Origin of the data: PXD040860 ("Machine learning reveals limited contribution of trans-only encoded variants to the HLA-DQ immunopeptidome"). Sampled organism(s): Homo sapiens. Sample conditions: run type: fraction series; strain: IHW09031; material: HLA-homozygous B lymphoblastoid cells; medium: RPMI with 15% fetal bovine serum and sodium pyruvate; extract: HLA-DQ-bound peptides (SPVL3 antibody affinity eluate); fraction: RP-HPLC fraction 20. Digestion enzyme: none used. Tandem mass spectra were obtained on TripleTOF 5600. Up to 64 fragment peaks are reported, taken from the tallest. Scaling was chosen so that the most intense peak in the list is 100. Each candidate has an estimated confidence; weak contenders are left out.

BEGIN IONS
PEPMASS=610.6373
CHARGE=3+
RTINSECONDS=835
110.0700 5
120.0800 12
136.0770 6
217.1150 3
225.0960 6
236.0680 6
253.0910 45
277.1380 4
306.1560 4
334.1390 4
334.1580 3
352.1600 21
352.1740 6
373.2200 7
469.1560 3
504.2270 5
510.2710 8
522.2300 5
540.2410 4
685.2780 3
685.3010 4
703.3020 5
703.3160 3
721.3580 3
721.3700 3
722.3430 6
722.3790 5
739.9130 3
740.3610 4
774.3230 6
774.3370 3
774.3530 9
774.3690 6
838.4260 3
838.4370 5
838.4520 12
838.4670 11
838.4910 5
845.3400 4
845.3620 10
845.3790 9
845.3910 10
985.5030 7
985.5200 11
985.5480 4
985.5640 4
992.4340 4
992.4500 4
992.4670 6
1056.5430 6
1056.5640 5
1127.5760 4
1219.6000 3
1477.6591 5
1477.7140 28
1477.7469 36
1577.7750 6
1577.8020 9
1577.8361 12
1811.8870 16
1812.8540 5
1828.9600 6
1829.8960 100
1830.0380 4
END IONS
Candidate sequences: {"DHVSTYAAFVQTHRPT": "99%"}
Modifications: none
Theoretical neutral mass: 1828.8856 Da
Bond coverage: 11 of 15
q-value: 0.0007
Protein match: HLA class II histocompatibility antigen, DP alpha 1 chain (HLA-DPA1, P20036)
Location: 35-50
Order taken from the database: D1-H2, S4-T5, V10-Q11, P15-T16
Fragment matches:
- 1829.8960: p
- 253.0910: b2
- 352.1600: b3
- 120.0800: Imm-F
- 838.4520: y7
- 985.5200: y8
- 1577.8020: y14
- 845.3790: b8
- 510.2710: y4
- 373.2200: y3
- 722.3430: y6-NH3
- 225.0960: a2
- 136.0770: Imm-Y
- 703.3020: b6
- 1056.5640: y9
- 522.2300: b5-H2O
- 110.0700: Imm-H
- 306.1560: y5(2+)
- 685.3010: b6-H2O
- 992.4500: b9
- 1127.5760: y10
- 540.2410: b5
- 774.3370: b7
- 721.3700: y6-H2O
- 217.1150: y2
- 334.1580: b3-H2O
- 1219.6000: b11